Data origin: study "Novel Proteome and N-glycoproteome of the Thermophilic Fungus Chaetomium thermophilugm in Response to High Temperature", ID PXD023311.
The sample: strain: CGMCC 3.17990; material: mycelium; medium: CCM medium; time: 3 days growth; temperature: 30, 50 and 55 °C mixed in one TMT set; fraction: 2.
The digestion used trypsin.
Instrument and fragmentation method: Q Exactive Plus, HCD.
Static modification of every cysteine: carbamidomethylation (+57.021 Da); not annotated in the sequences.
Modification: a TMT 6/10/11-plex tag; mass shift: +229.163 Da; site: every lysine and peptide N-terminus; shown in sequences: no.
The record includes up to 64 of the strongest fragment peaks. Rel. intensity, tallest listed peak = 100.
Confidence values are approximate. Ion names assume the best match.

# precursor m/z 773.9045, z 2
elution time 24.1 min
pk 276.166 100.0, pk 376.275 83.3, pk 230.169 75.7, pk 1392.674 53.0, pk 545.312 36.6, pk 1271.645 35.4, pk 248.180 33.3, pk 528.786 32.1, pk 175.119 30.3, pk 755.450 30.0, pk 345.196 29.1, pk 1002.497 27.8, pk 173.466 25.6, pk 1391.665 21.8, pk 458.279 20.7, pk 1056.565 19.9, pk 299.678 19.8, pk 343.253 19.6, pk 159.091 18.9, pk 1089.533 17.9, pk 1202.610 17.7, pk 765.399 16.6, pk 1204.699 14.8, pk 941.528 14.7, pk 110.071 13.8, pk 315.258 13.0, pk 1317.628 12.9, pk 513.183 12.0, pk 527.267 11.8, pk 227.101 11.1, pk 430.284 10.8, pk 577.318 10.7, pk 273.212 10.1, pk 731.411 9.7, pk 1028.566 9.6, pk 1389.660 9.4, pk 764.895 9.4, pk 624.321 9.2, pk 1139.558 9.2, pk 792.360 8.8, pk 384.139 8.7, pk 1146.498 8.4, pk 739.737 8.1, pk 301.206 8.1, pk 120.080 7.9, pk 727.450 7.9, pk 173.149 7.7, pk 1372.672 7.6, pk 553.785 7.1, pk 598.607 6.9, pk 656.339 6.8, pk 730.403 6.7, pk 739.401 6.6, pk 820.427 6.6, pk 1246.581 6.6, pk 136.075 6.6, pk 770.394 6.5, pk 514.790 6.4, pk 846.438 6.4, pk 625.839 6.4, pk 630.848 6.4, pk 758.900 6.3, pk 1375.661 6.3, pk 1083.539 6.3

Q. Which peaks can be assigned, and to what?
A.
175.12: y1
276.17: y2
792.36: y6
1002.50: y8
1089.53: y9
1202.61: y10
345.20: b1
458.28: b2
545.31: b3
755.45: b5
941.53: b6
1028.57: b7
1271.65: b9
430.28: a2
727.45: a5
764.90: prec-18^2
765.40: prec-17^2
159.09: Imm-W
230.17: tag ion

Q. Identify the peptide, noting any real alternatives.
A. DLSPIWSQDTR
ID confidence: very high

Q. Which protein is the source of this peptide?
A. Tyrosinase copper-binding domain-containing protein (CTHT_0047000, G0S9S6, Chaetomium thermophilum), residues 258 to 268.

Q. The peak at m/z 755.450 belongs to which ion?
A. The signal at m/z 755.450 corresponds to b5, namely the first 5 residues (DLSPI), charge 1+.